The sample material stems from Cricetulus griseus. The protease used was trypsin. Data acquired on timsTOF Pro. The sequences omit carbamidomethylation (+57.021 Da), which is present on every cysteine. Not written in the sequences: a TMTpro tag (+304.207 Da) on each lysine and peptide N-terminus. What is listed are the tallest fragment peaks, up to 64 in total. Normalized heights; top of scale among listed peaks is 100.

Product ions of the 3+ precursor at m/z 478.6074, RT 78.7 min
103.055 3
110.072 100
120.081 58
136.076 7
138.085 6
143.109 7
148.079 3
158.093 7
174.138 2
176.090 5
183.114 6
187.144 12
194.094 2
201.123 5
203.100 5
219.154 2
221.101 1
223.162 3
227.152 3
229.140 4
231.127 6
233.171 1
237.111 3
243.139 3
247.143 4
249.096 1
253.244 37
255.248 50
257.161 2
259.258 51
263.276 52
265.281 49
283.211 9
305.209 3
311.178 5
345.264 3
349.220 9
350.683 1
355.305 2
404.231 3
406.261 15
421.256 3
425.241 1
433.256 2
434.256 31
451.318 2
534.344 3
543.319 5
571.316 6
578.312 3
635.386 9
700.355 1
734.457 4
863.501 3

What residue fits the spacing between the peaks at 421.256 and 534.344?
The gap amounts to 113.088; the matching residue is leucine or isoleucine (L/I) at residue mass 113.084.

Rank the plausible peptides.
EHEVTIFVR - 99%

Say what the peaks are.
421.256 -> y3, 534.344 -> y4, 635.386 -> y5, 734.457 -> y6, 863.501 -> y7, 434.256 -> b1, 571.316 -> b2, 700.355 -> b3, 350.683 -> b3^2, 158.093 -> y1-NH3, 257.161 -> y2-NH3, 404.231 -> y3-NH3, 406.261 -> a1, 543.319 -> a2, 183.114 -> int(VT-H2O), 201.123 -> int(VT), 247.143 -> int(FV), 110.072 -> H immonium, 120.081 -> F immonium

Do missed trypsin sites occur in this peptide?
Count: 0.

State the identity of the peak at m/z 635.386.
The peak at m/z 635.386 belongs to y5, i.e. the last 5 residues (TIFVR), charge 1+.